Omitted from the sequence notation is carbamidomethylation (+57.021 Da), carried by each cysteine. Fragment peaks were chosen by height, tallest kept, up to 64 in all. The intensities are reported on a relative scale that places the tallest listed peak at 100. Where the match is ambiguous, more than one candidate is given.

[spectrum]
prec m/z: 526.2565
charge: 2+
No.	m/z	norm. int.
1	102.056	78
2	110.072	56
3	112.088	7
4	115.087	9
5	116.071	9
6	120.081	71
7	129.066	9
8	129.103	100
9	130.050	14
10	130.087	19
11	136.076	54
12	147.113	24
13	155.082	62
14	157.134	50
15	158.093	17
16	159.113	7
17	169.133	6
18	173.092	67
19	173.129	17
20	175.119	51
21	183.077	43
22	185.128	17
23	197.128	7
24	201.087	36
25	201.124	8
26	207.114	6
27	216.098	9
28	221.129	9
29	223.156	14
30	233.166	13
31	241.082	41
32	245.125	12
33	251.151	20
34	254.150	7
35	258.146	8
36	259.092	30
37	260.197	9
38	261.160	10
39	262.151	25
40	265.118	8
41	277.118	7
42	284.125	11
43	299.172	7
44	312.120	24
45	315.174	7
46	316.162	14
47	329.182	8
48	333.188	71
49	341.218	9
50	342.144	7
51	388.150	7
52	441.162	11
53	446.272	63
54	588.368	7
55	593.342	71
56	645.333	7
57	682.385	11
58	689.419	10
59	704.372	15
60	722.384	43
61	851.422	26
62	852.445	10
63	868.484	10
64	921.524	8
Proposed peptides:
1) EAEEFLASR: 99%
Mods: none
Elemental formula: C45H70N12O17
From protein: Clathrin light chain (NCU04115, Q1K7N3)
Location: 181-189
Protein's organism: Neurospora crassa
Neutral mass: 1050.498 Da
Order taken from the database: E1-A2
Peak identities: 102.056 = a1, 112.088 = immonium R-NH3, 120.081 = immonium F, 157.134 = int LA-CO, 158.093 = y1-NH3, 173.092 = a2, 175.119 = y1, 183.077 = b2-H2O, 185.128 = int LA, 201.087 = b2, 233.166 = int FL-CO, 241.082 = int EE-H2O, 245.125 = y2-NH3, 259.092 = int EE, 261.160 = int FL, 262.151 = y2, 277.118 = int EF, 312.120 = b3-H2O, 315.174 = y3-H2O, 316.162 = y3-NH3, 333.188 = y3, 441.162 = b4-H2O, 446.272 = y4, 593.342 = y5, 704.372 = y6-H2O, 722.384 = y6, 851.422 = y7

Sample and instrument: Taxon: Neurospora crassa. Conditions of this sample: strain: FGSC 2489; genotype: wild type; medium: Vogel's salts, pre-grown on 2% sucrose; treatment: D-galacturonic acid + L-rhamnose; dose: 1 mM each; time: 2 minute. Protease for the digest: trypsin. Instrument = Q Exactive.